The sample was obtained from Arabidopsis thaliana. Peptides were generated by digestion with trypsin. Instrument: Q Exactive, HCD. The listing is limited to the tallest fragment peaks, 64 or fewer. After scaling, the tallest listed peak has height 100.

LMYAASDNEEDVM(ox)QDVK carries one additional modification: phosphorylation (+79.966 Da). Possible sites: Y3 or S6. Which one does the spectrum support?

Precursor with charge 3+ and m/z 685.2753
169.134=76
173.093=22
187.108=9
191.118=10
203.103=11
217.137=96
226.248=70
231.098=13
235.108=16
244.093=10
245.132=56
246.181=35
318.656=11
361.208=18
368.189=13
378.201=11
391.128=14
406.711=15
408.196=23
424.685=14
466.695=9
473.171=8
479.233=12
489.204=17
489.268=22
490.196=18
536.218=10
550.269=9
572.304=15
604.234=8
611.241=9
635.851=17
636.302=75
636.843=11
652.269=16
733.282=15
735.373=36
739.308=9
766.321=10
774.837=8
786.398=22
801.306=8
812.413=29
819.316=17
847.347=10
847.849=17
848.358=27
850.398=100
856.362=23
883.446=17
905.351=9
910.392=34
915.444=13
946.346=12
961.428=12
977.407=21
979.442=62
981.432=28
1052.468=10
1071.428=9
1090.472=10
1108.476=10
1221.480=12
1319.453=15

The assignment to S6 agrees with b3 at 408.196, b4 at 479.233 and b5 at 550.269, while the assignment to Y3 does not. LMYAAS(ph)DNEEDVM(ox)QDVK, with S6 as the site.

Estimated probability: 99%
Ions assigned: a2 217.137 | YA internal 235.108 | NE internal 244.093 | b2 245.132 | y2 246.181 | y5(2+) 318.656 | y3 361.208 | y6(2+) 368.189 | M(ox)QD internal 391.128 | b3 408.196 | b4 479.233 | y4 489.268 | DVM(ox)Q internal 490.196 | b5 550.269 | y5-64 572.304 | y5 636.302 | y6 735.373 | y13-98(2+) 739.308 | y14-98(2+) 774.837 | y7-64 786.398 | b8-98 848.358 | y7 850.398 | y15-98(2+) 856.362 | y15(2+) 905.351 | y8-64 915.444 | b8 946.346 | y8-18 961.428 | b9-98 977.407 | y8 979.442 | y9-18 1090.472 | y9 1108.476 | b11-98 1221.480 | b11 1319.453